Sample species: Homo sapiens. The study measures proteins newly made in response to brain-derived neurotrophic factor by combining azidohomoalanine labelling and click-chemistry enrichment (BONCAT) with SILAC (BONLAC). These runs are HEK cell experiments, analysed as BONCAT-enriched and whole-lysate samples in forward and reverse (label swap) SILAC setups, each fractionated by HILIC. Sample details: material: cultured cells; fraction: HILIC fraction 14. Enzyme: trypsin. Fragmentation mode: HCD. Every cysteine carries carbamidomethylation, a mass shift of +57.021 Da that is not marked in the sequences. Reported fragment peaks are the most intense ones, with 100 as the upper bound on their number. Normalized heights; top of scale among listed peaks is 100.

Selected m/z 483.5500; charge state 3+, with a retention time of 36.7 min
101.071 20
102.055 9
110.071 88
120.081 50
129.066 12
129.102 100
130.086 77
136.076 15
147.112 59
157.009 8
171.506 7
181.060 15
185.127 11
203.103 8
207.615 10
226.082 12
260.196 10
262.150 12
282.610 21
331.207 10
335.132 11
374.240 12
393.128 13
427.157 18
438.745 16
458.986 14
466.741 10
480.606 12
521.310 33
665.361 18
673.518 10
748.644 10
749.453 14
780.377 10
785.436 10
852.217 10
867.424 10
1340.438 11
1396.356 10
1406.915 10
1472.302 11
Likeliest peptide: QNSDHSN[+0.9840]GSFNLK
Certainty: near certain
Mods: deamidation on N7 | Formula: C59H89N19O24 | Bond coverage: 7 of 12 | Organism: Homo sapiens | Residues the ladder does not order: Q1-H5, G8-S9
Fragment annotation: 101.071 a1, 110.071 imm H, 120.081 imm F, 129.102 y1-H2O, 130.086 y1-NH3, 147.112 y1, 226.082 b2-NH3, 260.196 y2, 282.610 b5-H2O^2+, 335.132 b6^2+, 374.240 y3, 427.157 b4-H2O, 521.310 y4, 665.361 y6, 780.377 y7, 867.424 y8